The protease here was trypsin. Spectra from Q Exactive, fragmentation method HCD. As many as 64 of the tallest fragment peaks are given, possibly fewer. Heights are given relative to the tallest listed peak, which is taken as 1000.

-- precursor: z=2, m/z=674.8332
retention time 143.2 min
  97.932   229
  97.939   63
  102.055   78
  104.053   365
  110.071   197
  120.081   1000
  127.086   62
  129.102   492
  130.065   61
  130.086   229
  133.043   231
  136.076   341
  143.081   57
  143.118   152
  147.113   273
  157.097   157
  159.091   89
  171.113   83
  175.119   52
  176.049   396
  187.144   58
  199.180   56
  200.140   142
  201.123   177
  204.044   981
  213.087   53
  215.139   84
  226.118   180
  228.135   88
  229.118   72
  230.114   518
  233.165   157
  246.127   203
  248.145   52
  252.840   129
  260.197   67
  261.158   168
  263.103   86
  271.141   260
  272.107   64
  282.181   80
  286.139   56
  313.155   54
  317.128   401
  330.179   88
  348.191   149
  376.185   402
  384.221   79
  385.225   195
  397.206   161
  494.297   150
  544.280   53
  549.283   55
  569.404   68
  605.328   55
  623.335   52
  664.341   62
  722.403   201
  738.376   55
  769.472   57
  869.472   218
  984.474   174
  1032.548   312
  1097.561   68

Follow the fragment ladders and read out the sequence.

Neutral precursor mass: 1347.652 Da, from m/z 674.8332 at charge 2+.

Take water plus a proton (19.018) as the start and read the y series from the C-terminus:
y1 147.113: +128.095 = K
y? 494.297: +347.184 = a gap, left open
y? 623.335: +129.038 = E
y? 722.403: +99.068 = V
y? 869.472: +147.069 = F
y? 1032.548: +163.076 = Y
The whole peptide (MH+) lies 316.11 above the last y ion, matching a gap, left open

With a proton (1.007) as the starting point, the b ladder from the N-terminus reads:
b1 204.044: +203.037 = C(+57.02) with the terminal +43.01
b2 317.128: +113.084 = L/I

Reading, N- to C-terminus: [Carbamyl]-C[Carbamidomethyl]LYFVE(347.184 Da)K (unresolved stretches are given as masses). Leu and Ile weigh the same, so both are written L.

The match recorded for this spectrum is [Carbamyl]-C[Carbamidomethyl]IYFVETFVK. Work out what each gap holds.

TFV weighs 347.185, for the gap of 347.184.
Whole peptide: calculated 1347.653 Da, measured 1347.652.

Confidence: probable, 90%
Peak annotations: 120.081 imm. F; 204.044 b1; 129.102 y1-H2O; 376.185 internal-FVE; 317.128 b2; 176.049 a1; 136.076 imm. Y; 1032.548 y8; 147.113 y1; 133.043 imm. C(cam); 130.086 y1-NH3; 869.472 y7; 722.403 y6; 201.123 internal-VE-CO; 494.297 y4; 348.191 internal-TFV; 330.179 internal-TFV-H2O; 102.055 imm. E; 229.118 internal-VE; 605.328 y5-H2O; 623.335 y5